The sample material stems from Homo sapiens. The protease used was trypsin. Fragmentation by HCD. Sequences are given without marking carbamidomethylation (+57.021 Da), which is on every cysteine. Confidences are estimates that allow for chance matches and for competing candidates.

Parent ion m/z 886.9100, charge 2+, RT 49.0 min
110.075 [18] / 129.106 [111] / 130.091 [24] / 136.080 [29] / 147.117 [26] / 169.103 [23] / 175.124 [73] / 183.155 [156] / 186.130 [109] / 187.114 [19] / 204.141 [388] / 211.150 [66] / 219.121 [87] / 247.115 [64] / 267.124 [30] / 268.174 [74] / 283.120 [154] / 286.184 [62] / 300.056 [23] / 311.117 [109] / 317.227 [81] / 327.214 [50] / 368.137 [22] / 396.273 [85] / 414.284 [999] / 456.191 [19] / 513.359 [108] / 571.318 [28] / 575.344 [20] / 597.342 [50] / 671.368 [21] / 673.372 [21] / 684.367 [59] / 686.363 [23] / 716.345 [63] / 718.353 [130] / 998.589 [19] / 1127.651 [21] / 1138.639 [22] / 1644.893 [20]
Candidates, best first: {"[Carbamyl]-M[Oxidation]HCSAEGEWLVPIGK": 0.45, "M[Oxidation]HCSAEGEWLVPIGK[Carbamyl]": 0.15}
Observed mass: 1771.805 Da
Ion assignments for the leading candidate: -